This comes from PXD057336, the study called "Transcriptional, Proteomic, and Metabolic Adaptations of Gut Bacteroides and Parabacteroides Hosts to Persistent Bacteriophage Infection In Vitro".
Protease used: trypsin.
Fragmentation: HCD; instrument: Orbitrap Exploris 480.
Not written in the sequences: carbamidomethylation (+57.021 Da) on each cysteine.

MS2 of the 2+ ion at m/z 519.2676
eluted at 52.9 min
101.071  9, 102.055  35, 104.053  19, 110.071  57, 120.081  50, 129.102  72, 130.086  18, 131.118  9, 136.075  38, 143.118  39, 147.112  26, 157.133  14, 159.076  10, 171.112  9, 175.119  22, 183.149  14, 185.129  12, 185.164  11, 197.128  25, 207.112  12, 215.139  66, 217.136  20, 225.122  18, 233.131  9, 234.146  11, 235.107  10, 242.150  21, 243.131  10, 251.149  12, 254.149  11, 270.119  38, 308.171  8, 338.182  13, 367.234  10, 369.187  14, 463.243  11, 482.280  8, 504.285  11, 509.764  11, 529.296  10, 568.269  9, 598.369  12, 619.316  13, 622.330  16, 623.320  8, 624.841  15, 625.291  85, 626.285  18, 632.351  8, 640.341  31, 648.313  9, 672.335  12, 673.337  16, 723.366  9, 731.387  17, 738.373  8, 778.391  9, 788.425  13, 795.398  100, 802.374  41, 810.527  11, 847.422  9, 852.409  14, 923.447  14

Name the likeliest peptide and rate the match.
EIGIGTEYR (99%)

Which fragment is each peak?
175.119 [y1], 338.182 [y2], 568.269 [y4], 625.291 [y5], 738.373 [y6], 795.398 [y7], 243.131 [b2], 225.122 [b2-H2O], 102.055 [a1], 215.139 [a2], 136.075 [immonium Y]

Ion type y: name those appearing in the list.
y1, y2, y4, y5, y6 and y7.